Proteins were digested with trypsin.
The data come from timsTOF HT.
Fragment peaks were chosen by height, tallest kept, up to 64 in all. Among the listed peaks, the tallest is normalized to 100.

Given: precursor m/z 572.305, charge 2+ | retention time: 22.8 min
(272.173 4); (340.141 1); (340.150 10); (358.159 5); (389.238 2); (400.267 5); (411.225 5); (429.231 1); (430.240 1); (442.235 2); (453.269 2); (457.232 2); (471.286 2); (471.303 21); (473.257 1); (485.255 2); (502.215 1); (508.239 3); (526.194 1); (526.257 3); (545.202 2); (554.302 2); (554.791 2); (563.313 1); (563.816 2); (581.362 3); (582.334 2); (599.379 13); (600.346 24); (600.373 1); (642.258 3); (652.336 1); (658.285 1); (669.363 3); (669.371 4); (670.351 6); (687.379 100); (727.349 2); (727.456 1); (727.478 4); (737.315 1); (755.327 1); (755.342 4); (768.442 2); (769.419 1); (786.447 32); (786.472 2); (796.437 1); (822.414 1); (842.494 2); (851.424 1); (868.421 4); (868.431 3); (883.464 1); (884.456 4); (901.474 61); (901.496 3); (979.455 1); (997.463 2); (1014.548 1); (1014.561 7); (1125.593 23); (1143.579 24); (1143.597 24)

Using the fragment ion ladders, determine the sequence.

The precursor has m/z 572.305 and charge 2+, which gives a neutral mass of 1142.595 Da.

The y ladder begins at 19.018 (water plus a proton) and is read from the C-terminus:
y2 272.173: +253.155 = a mass that would fit P + R
y3 400.267: +128.094 = K
y4 471.303: +71.036 = A
y5 600.346: +129.043 = E
y6 687.379: +87.033 = S
y7 786.447: +99.068 = V
y8 901.474: +115.027 = a gap consistent with D
y9 1014.561: +113.087 = L/I
MH+ - last y ion: 129.04 = E

b series, read from the N-terminus, starting from a proton (1.007):
b? 358.159: +357.152 = an unread stretch
b? 457.232: +99.073 = V

So far the sequence reads EL<115.027>VSEAK<253.155>, with masses in place of the unread parts. L stands for leucine or isoleucine, which have the same mass.

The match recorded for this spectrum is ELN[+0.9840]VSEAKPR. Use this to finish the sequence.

115.027: N[+0.9840], 115.027 by calculation
253.155: PR, 253.154 by calculation
Whole peptide: calculated 1142.593 Da, measured 1142.595.

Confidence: almost certain, 99%
Peak labels:
- 272.173: y2
- 400.267: y3
- 471.303: y4
- 600.346: y5
- 687.379: y6
- 786.447: y7
- 901.474: y8
- 1014.561: y9
- 358.159: b3
- 457.232: b4
- 582.334: y5-H2O
- 669.371: y6-H2O
- 670.351: y6-NH3
- 768.442: y7-H2O
- 769.419: y7-NH3
- 883.464: y8-H2O
- 884.456: y8-NH3
- 442.235: y8-H2O 2+
- 340.150: b3-H2O
- 429.231: a4
- 1143.597: parent